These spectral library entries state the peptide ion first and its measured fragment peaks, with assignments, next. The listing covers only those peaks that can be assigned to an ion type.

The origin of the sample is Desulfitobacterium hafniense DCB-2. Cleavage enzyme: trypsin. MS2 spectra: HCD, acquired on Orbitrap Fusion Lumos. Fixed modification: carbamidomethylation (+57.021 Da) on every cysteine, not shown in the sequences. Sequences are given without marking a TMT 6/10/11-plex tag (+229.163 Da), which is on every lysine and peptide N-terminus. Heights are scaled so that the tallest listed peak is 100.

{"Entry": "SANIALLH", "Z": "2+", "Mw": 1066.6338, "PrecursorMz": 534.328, "mass": [110.07, 156.08, 230.17, 251.15, 269.16, 289.21, 317.20, 360.25, 382.25, 388.24, 474.29, 502.29, 587.38, 615.37, 658.41, 669.38, 686.41, 771.50, 782.47, 799.49, 884.58, 912.58], "int": [34, 100, 19, 7, 14, 2, 5, 3, 1, 9, 5, 61, 23, 60, 8, 3, 98, 8, 2, 40, 2, 5], "ann": ["Imm-H", "y1", "intact tag", "y2-H2O", "y2", "a1", "b1", "a2", "y3", "b2", "a3", "b3", "a4", "b4", "a5", "b5-NH3", "b5", "a6", "b6-NH3", "b6", "a7", "b7"]}
Match confidence: confident, 99%

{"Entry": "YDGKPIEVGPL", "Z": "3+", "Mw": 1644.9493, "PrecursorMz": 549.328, "mass": [211.15, 229.16, 230.17, 286.18, 340.19, 393.24, 461.78, 508.26, 510.30, 565.29, 566.85, 631.37, 631.87, 680.90, 681.40, 700.41, 700.91, 709.41, 709.92, 922.55], "int": [3, 79, 27, 19, 5, 5, 47, 18, 6, 3, 29, 80, 100, 12, 18, 3, 4, 21, 34, 3], "ann": ["y2-H2O", "y2", "intact tag", "y3", "internal PIE", "b1", "b4++", "b2", "b5++", "b3", "b6++", "b7++", "b7++ 13C", "b8++", "b8++ 13C", "b9-H2O++", "b9-H2O++ 13C", "b9++", "b9++ 13C", "b4"]}
Match confidence: confident, 99%